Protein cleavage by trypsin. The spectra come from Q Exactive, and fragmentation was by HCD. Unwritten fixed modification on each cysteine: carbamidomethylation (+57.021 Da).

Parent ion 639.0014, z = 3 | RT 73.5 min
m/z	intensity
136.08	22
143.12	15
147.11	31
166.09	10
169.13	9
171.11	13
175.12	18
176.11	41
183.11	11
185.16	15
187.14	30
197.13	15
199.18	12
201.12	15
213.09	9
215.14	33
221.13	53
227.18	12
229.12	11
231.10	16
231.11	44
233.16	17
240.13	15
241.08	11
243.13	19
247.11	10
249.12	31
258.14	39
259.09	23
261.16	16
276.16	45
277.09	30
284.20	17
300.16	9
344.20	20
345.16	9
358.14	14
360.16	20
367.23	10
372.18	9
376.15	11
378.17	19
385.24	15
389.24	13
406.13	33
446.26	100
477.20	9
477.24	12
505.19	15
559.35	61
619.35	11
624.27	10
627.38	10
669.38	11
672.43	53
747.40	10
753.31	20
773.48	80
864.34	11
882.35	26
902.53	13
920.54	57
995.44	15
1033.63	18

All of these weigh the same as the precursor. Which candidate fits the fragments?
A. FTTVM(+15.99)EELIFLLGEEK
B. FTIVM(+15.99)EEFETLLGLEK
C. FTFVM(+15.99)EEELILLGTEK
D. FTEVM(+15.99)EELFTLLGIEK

Option D: FTEVM(+15.99)EELFTLLGIEK. Count the b and y ions that match: 3 for A, 9 for B, 4 for C and 16 for D.

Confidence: very strong
Annotated peaks: 147.11 y1; 276.16 y2; 389.24 y3; 446.26 y4; 559.35 y5; 672.43 y6; 773.48 y7; 920.54 y8; 1033.63 y9; 249.12 b2; 378.17 b3; 477.24 b4; 624.27 b5; 753.31 b6; 882.35 b7; 995.44 b8; 258.14 y2-H2O; 902.53 y8-H2O; 231.11 b2-H2O; 360.16 b3-H2O; 864.34 b7-H2O; 221.13 a2; 143.12 int LG-CO; 171.11 int LG; 187.14 int TL-CO; 197.13 int TL-H2O; 199.18 int LL-CO; 201.12 int EV-CO; 213.09 int TE-H2O; 215.14 int TL; 227.18 int LL; 229.12 int EV; 231.10 int TE; 233.16 int LF-CO; 241.08 int EE-H2O; 243.13 int EL; 247.11 int VM(+15.99); 259.09 int EE; 261.16 int LF; 277.09 int M(+15.99)E; 284.20 int LLG; 300.16 int GIE; 358.14 int EVM(+15.99)-H2O; 372.18 int EEL; 376.15 int EVM(+15.99); 385.24 int TLLG; 406.13 int M(+15.99)EE; 477.20 int TEVM(+15.99); 505.19 int EVM(+15.99)E